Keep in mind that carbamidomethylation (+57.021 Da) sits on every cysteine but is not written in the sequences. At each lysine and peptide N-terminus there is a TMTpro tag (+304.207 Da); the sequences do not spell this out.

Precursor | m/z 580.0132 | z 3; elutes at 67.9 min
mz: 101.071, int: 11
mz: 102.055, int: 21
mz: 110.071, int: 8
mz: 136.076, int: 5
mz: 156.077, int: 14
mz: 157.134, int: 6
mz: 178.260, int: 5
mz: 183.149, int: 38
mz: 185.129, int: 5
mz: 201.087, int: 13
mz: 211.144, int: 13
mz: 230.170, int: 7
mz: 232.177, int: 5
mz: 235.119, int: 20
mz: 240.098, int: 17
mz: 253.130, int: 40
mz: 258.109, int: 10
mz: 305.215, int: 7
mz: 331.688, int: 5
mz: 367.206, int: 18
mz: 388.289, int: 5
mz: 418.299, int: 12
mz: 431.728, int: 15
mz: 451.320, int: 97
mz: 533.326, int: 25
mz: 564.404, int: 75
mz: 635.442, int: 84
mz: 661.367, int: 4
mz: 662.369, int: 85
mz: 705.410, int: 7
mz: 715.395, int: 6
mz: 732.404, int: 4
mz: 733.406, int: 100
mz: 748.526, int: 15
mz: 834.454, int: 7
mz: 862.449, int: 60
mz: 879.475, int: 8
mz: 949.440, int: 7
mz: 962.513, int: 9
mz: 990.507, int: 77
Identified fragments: y1 (451.320), y2 (564.404), y3 (635.442), y4 (748.526), b1 (418.299), b2 (533.326), b3 (662.369), b4 (733.406), b5 (862.449), b6 (990.507), b4-H2O (715.395), a4 (705.410), a5 (834.454), a6 (962.513), internal-LA-CO (157.134), internal-LA (185.129), internal-EA (201.087), internal-EQ-H2O (240.098), internal-EQ (258.109), immonium Q (101.071), immonium E (102.055), tag ion (305.215)
Peptide call: LDEAEQLALK (tentative); else LDEAEQIALK (tentative)
Neutral mass: 1737.018 Da

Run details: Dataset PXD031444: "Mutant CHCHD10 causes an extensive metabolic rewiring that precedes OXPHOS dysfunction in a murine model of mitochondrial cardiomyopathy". The sample was obtained from Mus musculus. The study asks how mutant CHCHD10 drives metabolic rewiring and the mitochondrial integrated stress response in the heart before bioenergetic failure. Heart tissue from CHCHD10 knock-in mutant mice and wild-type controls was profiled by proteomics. Sample conditions: material: heart. Protease for the digest: trypsin. Fragment spectra were generated by HCD and measured on Orbitrap Fusion Lumos.